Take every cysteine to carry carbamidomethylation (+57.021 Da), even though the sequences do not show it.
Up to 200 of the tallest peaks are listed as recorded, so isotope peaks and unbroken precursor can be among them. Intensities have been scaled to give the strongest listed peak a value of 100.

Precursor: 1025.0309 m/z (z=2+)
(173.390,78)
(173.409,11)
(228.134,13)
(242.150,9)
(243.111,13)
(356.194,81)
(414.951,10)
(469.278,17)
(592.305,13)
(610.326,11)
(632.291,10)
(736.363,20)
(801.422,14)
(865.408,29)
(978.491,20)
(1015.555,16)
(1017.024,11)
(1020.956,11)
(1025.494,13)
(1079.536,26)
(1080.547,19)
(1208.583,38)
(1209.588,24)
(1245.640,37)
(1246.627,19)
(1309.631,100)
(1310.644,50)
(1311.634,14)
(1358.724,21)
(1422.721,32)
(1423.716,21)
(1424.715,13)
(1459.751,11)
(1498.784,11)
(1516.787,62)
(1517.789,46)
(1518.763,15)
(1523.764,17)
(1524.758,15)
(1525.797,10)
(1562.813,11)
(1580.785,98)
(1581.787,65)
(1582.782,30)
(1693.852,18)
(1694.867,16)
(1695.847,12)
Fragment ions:
736.36: y6+
865.41: y7+
978.49: y8+
1079.54: y9+
1208.58: y10+
1309.63: y11+
1422.72: y12+
1523.76: y13+
1580.79: y14+
228.13: b2+
356.19: b3+
469.28: b4+
1245.64: y11-CH4SO+
1358.72: y12-CH4SO+
1516.79: y14-CH4SO+
610.33: b6-NH3+
242.15: internal-QI
243.11: internal-NQ
1080.55: y9+ iso1
1209.59: y10+ iso1
1310.64: y11+ iso1
1423.72: y12+ iso1
1424.72: y12+ iso2
1517.79: y14-CH4SO+ iso1
1524.76: y13+ iso1
1581.79: y14+ iso1
1582.78: y14+ iso2
Suggested sequence: LNQIGTLTETLETM[Oxidation]ELAR
Chance of being right: 99%
Not ruled out: none found
Mods: oxidation on M14; Formula: C86H149N23O32S; Mass error: +0.6 ppm; Share of listed intensity explained: 74%; Protein: Enolase (eno, A0A0D8FVC8); Protein positions: 341-358; Measured neutral mass: 2048.047 Da; Residues whose order the peaks leave open: L1-N2, T13-R18

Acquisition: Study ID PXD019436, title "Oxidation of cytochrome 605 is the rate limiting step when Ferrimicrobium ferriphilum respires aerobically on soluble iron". The analysed material came from Ferrimicrobium acidiphilum DSM 19497. Sample conditions: run type: fraction series; strain: DSM 19497; material: cells; fraction: basic reverse phase fraction 09. The protease here was trypsin. Data were collected with HCD fragmentation on Orbitrap Fusion.